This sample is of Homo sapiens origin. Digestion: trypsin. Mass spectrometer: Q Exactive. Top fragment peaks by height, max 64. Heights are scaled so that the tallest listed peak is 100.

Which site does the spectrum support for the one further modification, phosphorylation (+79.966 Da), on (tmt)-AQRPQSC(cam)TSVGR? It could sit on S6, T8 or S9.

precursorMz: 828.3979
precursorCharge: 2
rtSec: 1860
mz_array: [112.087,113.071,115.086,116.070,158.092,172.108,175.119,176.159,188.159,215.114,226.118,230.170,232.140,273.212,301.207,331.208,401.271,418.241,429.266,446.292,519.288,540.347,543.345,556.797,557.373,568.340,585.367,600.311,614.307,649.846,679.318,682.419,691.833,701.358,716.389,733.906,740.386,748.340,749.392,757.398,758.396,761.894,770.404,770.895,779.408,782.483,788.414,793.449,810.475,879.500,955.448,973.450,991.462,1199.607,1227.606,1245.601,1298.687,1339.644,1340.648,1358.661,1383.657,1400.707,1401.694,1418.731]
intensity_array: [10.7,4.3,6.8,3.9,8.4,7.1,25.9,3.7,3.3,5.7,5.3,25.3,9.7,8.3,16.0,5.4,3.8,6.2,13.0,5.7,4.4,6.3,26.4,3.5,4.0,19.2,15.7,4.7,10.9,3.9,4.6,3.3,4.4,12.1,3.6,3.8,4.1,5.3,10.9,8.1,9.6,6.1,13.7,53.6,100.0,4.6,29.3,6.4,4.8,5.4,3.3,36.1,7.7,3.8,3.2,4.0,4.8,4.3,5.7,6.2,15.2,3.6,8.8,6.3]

Position of the modification: S6. Written out: (tmt)-AQRPQS(ph)C(cam)TSVGR. Checked against y5 at 519.288 and y6 at 679.318: S6 fits, no fit for T8. Ion(s) y4 at 418.241, y5 at 519.288 and y6 at 679.318: match for S6, no match for S9.

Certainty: very high
What each peak is:
imm. R-NH3 112.087
y1-NH3 158.092
y1 175.119
y2-NH3 215.114
internal PQ 226.118
tag ion 230.170
y2 232.140
a1 273.212
b1 301.207
y3 331.208
a2 401.271
y4 418.241
b2 429.266
y5 519.288
a3 557.373
b3-NH3 568.340
b3 585.367
b9-H3PO4 2+ 614.307
y6 679.318
b4 682.419
y7-H3PO4 748.340
precursor-H3PO4 2+ 779.408
a5 782.483
b5-NH3 793.449
b5 810.475
b6-H3PO4 879.500
y9-H3PO4 973.450
b9-H3PO4 1227.606